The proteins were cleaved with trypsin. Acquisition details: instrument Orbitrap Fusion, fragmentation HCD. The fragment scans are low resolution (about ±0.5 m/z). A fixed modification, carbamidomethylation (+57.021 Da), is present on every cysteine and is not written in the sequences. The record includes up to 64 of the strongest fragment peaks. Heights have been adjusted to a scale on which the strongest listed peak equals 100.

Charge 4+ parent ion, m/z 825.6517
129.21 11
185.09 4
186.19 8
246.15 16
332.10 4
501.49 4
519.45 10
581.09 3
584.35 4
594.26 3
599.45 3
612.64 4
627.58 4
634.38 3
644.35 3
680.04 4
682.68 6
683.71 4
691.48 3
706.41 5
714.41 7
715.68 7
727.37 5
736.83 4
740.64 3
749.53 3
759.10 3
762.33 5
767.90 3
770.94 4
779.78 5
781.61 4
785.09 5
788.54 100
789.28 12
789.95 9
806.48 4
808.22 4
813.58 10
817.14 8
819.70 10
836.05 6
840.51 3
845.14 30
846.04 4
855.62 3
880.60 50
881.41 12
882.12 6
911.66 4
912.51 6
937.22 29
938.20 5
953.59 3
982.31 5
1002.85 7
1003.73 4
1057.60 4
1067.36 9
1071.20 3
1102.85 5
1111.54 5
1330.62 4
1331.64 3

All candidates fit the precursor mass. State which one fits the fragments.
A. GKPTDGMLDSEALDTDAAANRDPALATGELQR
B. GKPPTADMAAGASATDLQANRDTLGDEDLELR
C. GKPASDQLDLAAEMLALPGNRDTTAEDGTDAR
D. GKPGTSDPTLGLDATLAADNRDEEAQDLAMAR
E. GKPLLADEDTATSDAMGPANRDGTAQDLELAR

C, that is, GKPASDQLDLAAEMLALPGNRDTTAEDGTDAR. Ion types: b and y; matched: 5 for A, 6 for B, 22 for C, 6 for D and 7 for E.

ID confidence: 0.99
Assigned peaks:
- 186.19: b2
- 246.15: y2
- 519.45: y5
- 634.38: y6
- 714.41: b14(2+)
- 788.54: y15(2+)
- 789.28: b23(3+)
- 806.48: b16(2+)
- 845.14: y16(2+)
- 880.60: y17(2+)
- 911.66: b18(2+)
- 912.51: b9
- 937.22: y18(2+)
- 1067.36: y20(2+)
- 1102.85: y21(2+)